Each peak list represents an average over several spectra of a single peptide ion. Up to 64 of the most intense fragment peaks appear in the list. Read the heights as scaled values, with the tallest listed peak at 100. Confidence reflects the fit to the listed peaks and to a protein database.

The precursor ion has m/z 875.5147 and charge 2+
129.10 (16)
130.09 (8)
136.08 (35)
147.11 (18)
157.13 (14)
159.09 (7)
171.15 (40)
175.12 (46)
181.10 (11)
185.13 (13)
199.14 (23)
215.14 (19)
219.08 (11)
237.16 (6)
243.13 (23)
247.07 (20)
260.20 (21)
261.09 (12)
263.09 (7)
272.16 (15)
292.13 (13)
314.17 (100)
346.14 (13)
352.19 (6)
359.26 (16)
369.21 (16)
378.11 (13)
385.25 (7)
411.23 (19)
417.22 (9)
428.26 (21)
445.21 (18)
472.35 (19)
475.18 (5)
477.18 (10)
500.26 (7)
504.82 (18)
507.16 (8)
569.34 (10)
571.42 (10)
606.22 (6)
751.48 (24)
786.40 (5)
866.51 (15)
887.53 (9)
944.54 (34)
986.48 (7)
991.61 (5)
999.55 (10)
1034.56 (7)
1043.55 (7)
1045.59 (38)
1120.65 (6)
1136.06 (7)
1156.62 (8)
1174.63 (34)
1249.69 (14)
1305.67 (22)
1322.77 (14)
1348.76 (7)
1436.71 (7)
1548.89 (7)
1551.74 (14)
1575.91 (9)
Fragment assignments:
175.12	y1
428.26	y4
751.48	y7
504.82	y9(2+)
569.34	y10(2+)
185.13	b2
272.16	b3
385.25	b4
999.55	b9
1322.77	b12
1575.91	b15
411.23	y4-NH3
991.61	y9-NH3
1120.65	y10-NH3
1249.69	y11-NH3
1348.76	y12-NH3
157.13	a2
866.51	p-H2O(2+)
Match: AISLVEETRPLLPGVR, probability 99%
PTMs: none | Formula: C78H136N22O23 | Explained intensity: 26% | Bonds covered: 8 of 15 | Protein: Hexitol phosphatase B (hxpB, P77247) | Residues: 83-98 | Residues whose order the peaks leave open: A1-I2, V5-E6, T8-R9, P10-L12, P13-V15

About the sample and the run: The biological source of the sample is Escherichia coli. Acquired with HCD fragmentation.